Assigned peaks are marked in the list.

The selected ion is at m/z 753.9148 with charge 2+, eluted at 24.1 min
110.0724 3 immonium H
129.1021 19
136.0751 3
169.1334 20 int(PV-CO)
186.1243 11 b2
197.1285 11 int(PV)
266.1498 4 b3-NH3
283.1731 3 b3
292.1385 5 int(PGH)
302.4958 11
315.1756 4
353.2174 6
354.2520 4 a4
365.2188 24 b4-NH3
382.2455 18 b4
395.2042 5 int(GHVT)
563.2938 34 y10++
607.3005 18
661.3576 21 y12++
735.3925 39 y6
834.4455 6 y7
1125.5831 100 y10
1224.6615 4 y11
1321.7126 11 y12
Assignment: GKPVPGHVTVSIC[+57.0215]R (confidence 0.90)
Theoretical neutral mass: 1505.8137 Da
Error: +0.9 ppm
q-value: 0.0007
Species: Homo sapiens
Observed mass: 1505.815 Da
Specificity: one end was not made by the enzyme
Stretches of unproven order: G1-K2, P5-H7, T9-R14

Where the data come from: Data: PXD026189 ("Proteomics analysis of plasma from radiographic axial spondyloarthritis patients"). The sample under study is from Homo sapiens. Conditions of this sample: material: depleted plasma; time: baseline; treatment: none (pre-treatment); clinical group: axial spondyloarthritis, responder. Enzyme used for proteolysis: trypsin. The data come from Q Exactive HF.